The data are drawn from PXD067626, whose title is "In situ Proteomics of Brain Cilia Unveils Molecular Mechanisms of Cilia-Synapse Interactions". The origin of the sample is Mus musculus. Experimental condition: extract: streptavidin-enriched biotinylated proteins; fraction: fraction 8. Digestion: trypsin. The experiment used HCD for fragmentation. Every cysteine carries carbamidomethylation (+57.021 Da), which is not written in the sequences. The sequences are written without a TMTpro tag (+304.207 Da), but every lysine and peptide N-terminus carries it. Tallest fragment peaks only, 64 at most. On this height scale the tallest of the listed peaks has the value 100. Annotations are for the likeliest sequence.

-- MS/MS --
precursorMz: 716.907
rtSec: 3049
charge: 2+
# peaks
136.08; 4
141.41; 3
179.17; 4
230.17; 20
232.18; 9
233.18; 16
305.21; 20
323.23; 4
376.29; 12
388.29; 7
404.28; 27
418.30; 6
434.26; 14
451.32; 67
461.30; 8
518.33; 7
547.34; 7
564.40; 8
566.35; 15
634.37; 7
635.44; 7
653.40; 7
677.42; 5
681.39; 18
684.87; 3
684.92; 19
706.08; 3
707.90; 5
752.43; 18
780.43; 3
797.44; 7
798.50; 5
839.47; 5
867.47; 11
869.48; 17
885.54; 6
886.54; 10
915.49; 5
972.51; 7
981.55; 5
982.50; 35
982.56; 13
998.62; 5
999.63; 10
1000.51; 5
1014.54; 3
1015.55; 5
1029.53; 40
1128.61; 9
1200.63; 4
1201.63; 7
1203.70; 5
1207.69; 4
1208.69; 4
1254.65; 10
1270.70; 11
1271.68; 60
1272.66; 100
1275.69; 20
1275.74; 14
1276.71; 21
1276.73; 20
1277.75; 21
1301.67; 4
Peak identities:
| m/z | ion |
|---|---|
| 451.32 | y1 |
| 566.35 | y2 |
| 752.43 | y3 |
| 915.49 | y4 |
| 972.51 | y5 |
| 1029.53 | y6 |
| 404.28 | b1 |
| 461.30 | b2 |
| 518.33 | b3 |
| 681.39 | b4 |
| 867.47 | b5 |
| 982.50 | b6 |
| 376.29 | a1 |
| 653.40 | a4 |
| 839.47 | a5 |
| 707.90 | precursor-H2O++ |
| 136.08 | Y immonium |
| 305.21 | whole tag |
Leading candidate: VGGYWDK
Match probability: 99%
Mods: only the fixed ones
Chemical formula: C55[13C]14H103N11[15N]4O17
Intensity explained: 36%
Protein's organism: Mus musculus
Order not fixed by the main ion series: none